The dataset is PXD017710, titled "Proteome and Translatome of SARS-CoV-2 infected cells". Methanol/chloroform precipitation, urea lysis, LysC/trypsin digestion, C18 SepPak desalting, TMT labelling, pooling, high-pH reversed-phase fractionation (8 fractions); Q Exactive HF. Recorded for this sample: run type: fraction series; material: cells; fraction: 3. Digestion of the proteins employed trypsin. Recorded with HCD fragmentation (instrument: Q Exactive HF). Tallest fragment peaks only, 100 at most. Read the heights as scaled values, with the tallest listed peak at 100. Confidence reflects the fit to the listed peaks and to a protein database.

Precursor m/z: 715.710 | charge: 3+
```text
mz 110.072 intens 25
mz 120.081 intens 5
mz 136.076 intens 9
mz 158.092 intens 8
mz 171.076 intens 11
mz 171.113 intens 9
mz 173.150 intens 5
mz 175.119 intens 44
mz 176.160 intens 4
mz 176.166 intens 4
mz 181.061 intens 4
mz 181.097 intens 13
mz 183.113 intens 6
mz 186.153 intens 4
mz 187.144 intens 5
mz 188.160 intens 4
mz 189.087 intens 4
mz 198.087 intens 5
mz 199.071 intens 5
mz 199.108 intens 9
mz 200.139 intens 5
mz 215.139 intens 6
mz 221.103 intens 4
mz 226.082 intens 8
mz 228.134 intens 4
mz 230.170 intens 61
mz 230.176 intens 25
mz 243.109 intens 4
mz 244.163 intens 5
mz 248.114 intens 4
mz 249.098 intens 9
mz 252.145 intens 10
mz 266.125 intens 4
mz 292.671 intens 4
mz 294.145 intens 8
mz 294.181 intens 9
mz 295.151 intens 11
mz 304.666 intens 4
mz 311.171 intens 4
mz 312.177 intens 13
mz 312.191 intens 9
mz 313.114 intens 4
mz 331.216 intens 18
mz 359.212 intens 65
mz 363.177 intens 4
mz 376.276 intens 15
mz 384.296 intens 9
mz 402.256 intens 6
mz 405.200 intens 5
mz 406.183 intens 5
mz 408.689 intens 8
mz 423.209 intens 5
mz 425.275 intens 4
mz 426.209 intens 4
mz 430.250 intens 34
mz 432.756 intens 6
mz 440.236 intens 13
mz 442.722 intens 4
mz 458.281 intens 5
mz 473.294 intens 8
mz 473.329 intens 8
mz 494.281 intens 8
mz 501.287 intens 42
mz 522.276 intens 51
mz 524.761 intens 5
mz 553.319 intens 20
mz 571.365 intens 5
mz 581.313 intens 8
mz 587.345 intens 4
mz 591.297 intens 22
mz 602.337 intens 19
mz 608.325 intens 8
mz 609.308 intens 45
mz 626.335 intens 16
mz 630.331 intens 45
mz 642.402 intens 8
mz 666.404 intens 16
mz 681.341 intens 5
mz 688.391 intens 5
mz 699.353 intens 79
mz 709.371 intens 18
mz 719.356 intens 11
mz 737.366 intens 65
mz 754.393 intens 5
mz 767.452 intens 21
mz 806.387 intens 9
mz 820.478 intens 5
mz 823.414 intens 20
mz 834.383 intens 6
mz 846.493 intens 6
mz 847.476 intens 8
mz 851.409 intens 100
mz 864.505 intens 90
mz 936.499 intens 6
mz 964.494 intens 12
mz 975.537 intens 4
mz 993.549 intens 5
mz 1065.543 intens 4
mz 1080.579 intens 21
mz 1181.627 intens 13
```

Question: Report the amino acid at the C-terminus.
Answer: Arginine [R].

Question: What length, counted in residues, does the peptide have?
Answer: Residue count: 16.

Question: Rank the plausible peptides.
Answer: [+229.1629]-EYSQNLTSEPTLLQHR (confidence 99%)

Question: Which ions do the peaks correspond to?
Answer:
851.409 b5
864.505 y7
359.212 b1
737.366 b4
230.170 intact tag
522.276 b2
609.308 b3
175.119 y1
110.072 Imm-H
591.297 b3-H2O
1080.579 y9
767.452 y6
823.414 a5
553.319 y4
331.216 a1
709.371 a4
666.404 y5
312.177 y2
1181.627 y10
181.097 internal-PT-H2O
440.236 y3
964.494 b6
171.076 internal-TS-H2O
295.151 y2-NH3
719.356 b4-H2O
171.113 internal-PT-CO
199.108 internal-PT
136.076 Imm-Y
294.181 internal-PTL-H2O
312.191 internal-PTL
847.476 y7-NH3
158.092 y1-NH3
581.313 a3
494.281 a2
834.383 b5-NH3
432.756 y7(2+)
936.499 a6
846.493 y7-H2O
215.139 internal-LT
200.139 internal-NL-CO
423.209 y3-NH3
993.549 y8
187.144 internal-LT-CO
189.087 internal-TS
266.125 internal-QH
425.275 internal-PTLL
1065.543 b7
228.134 internal-NL
975.537 y8-H2O
243.109 internal-QN